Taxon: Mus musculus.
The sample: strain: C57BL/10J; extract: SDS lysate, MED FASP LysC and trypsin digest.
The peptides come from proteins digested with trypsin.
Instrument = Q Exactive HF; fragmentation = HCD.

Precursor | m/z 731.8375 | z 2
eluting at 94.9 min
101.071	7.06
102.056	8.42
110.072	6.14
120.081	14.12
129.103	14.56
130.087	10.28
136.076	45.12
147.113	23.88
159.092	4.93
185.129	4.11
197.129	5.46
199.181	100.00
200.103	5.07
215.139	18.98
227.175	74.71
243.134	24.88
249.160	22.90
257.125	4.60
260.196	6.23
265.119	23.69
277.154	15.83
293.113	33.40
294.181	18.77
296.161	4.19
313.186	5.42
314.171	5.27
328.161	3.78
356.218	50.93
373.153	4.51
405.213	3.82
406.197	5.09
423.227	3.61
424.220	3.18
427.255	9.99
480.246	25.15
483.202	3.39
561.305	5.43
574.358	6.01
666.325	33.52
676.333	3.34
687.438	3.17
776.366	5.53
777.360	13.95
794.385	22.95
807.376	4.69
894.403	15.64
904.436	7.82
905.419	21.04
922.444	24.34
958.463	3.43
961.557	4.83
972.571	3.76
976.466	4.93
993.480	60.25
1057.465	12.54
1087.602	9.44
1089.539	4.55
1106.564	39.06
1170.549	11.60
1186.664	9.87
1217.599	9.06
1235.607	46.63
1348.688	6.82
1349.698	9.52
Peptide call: YELYSMDWDLK, strong, 90%
Chemical formula: C68H95N13O21S; Calculated monoisotopic mass: 1461.6486 Da; Explained intensity: 22%; Bonds covered: 8 of 10; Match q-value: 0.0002; Neutral mass: 1461.660 Da; Order not fixed by the main ion series: Y1-E2, W8-D9
Fragment annotation:
y1	147.113
y2	260.196
y4	561.305
y5	676.333
y6	807.376
y7	894.403
y8	1057.465
y9	1170.549
b2	293.113
b3	406.197
y1-H2O	129.103
y1-NH3	130.087
a2	265.119
imm E	102.056
imm Y	136.076
imm W	159.092